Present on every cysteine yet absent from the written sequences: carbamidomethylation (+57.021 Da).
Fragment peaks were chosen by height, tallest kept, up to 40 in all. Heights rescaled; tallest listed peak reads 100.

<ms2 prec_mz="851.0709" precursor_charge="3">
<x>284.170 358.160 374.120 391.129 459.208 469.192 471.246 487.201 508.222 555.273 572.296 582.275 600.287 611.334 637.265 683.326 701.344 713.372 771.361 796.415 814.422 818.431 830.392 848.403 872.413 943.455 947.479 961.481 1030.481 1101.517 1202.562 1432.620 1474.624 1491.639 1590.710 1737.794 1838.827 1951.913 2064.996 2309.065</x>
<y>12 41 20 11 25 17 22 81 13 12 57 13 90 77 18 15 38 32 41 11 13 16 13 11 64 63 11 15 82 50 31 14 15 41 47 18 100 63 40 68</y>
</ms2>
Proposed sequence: IEDELITFVCETASATCPMVHK - high, 99%
Modified residues: only the fixed ones | Precursor mass error: +4.1 ppm | Intensity explained: 90% | Protein's organism: Mus musculus | Precursor neutral mass: 2550.191 Da | Residues the ladder does not order: I1-E2, C10-E11, P18-V20, H21-K22
Peak assignments: 284.170 is y2 +HK, 611.334 is y5 +PMV, 771.361 is y6 +C, 872.413 is y7 +T, 943.455 is y8 +A, 1030.481 is y9 +S, 1101.517 is y10 +A, 1202.562 is y11 +T, 1491.639 is y13 +CE, 1590.710 is y14 +V, 1737.794 is y15 +F, 1838.827 is y16 +T, 1951.913 is y17 +I, 2064.996 is y18 +L, 2309.065 is y20 +DE, 358.160 is b3 +IED, 487.201 is b4 +E, 600.287 is b5 +L, 713.372 is b6 +I, 814.422 is b7 +T, 961.481 is b8 +F, 1474.624 is y13-NH3, 469.192 is b4-H2O, 582.275 is b5-H2O, 796.415 is b7-H2O, 459.208 is a4, 572.296 is a5, 374.120 is EDE internal, 391.129 is CET internal, 471.246 is DELI internal, 508.222 is TFVC internal

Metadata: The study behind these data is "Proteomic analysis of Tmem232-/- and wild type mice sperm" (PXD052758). Source organism: Mus musculus. Sample details: material: sperm from caudal epididymis; time: 8 weeks old; multiplexed genotypes: Tmem232 knockout and wild type. Enzyme used for proteolysis: trypsin. The data come from timsTOF Pro. The peak lists were processed by MaxQuant, which moves fragments of known charge to their 1+ m/z.